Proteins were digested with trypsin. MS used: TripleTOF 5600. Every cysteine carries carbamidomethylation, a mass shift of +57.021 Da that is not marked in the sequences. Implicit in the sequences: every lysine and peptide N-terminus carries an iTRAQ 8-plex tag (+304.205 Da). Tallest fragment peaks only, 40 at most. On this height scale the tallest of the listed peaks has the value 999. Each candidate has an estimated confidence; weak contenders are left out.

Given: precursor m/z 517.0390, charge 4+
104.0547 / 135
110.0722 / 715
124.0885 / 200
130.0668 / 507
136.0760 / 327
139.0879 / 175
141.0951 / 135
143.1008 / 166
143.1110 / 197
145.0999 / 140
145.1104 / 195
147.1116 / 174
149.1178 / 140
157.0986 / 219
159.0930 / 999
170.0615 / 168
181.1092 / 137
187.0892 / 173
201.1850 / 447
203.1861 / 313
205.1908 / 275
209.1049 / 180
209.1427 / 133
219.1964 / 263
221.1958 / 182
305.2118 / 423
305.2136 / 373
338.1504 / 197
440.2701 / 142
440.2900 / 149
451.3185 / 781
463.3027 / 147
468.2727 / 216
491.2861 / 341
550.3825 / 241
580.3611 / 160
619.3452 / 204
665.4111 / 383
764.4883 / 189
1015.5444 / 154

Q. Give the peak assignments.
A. 451.3185 (y1 +K), 550.3825 (y2 +V), 665.4111 (y3 +D), 764.4883 (y4 +V), 491.2861 (b1 +W), 619.3452 (b2 +Q), 463.3027 (a1), 104.0547 (imm M), 110.0722 (imm H), 159.0930 (imm W), 305.2118 (tag ion)

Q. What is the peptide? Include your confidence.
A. WQTMIEAHVDVK [99%]

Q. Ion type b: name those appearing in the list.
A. b1 and b2.

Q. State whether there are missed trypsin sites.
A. None.